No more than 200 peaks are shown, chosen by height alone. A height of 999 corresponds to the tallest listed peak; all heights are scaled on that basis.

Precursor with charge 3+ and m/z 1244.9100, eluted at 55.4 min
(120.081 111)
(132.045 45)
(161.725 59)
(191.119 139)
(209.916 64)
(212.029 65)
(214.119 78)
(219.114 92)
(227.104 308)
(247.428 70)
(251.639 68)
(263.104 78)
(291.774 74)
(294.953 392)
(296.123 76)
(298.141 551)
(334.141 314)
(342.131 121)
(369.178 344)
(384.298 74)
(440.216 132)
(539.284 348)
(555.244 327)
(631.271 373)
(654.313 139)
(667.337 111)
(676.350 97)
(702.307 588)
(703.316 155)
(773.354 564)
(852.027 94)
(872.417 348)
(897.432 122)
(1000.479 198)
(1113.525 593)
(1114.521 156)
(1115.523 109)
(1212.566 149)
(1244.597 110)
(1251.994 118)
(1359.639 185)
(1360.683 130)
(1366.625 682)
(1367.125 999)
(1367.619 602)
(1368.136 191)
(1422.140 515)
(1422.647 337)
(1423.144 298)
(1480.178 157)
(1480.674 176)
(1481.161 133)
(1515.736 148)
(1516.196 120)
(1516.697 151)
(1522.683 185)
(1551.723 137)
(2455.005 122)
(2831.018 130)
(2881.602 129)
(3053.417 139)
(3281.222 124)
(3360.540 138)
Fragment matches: y8 = 897.432, y10 +SE = 1113.525, y11 +V = 1212.566, y12 +F = 1359.639, y13 +Y = 1522.683, y17++ = 1000.479, y23++ = 1366.625, y26++ +AVQ[Deamidated] = 1516.196, y27++ +A = 1551.723, b2 +AF = 219.114, b3 +D = 334.141, b6 +PEA = 631.271, b7 +A = 702.307, b8 +A = 773.354, b9 +V = 872.417, y8-H2O++ = 440.216, y24-H2O++ = 1422.140, a2 = 191.119, int. AAA = 214.119, int. PE = 227.104, int. FD = 263.104, int. PEA = 298.141, int. DPE = 342.131, int. PEAA = 369.178, int. PEAAAV = 539.284, imm F = 120.081, b7 iso1 = 703.316, y10 iso1 = 1114.521, y10 iso2 = 1115.523, y23++ iso1 = 1367.125, y23++ iso2 = 1367.619, y24-H2O++ iso1 = 1422.647, y24-H2O++ iso2 = 1423.144, y26++ iso1 = 1516.697
Peptide matches:
1) AFDPEAAAVQ[Deamidated]PYQDQTYQSVYFVSESFSDAKDK	weak
2) AFDPEAAAVQPYQDQTYQSVYFVSESFSDAKDK picked at isotope +1	very weak
Deamidation and a 13C precursor both add about 1 Da.
From protein: Tyrosine 3-monooxygenase (TH, P07101)
Residues: 442-474
Protein's organism: Homo sapiens
Measured neutral mass: 3731.708 Da

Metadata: The sample material stems from Homo sapiens. Peptides were produced with trypsin as the protease. Precursors were fragmented using HCD.